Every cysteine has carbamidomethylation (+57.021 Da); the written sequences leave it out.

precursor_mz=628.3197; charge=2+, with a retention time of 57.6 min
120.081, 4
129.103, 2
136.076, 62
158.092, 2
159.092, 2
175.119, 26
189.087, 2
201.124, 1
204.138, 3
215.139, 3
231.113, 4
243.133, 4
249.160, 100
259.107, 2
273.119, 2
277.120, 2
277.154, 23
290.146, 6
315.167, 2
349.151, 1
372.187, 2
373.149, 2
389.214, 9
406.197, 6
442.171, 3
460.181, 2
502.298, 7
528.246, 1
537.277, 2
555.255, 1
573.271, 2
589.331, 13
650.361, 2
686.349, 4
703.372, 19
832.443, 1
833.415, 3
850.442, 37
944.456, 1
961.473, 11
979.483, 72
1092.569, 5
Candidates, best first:
- YIEFNSLVDR (confident, 99%)
Chemical formula: C57H86N14O18
Matched intensity: 94%
Bond coverage: 9 of 9
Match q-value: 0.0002
Matched peaks: immonium F 120.081, immonium Y 136.076, y1-NH3 158.092, y1 175.119, int(SL) 201.124, int(IE-CO) 215.139, int(IE) 243.133, a2 249.160, int(EF-H2O) 259.107, y2-NH3 273.119, int(EF) 277.120, b2 277.154, y2 290.146, int(NSL) 315.167, int(FNS) 349.151, y3-NH3 372.187, y3 389.214, b3 406.197, y4 502.298, y5 589.331, y6-NH3 686.349, y6 703.372, y7-NH3 833.415, y7 850.442, y8-H2O 961.473, y8 979.483, y9 1092.569

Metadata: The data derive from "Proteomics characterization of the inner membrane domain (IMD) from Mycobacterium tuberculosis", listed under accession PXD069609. Organism: Mycobacterium tuberculosis TBR27. Conditions of this sample: material: inner membrane domain fraction; medium: Middlebrook 7H9 with OADC. Digestion protease: trypsin. Acquisition was done on Q Exactive.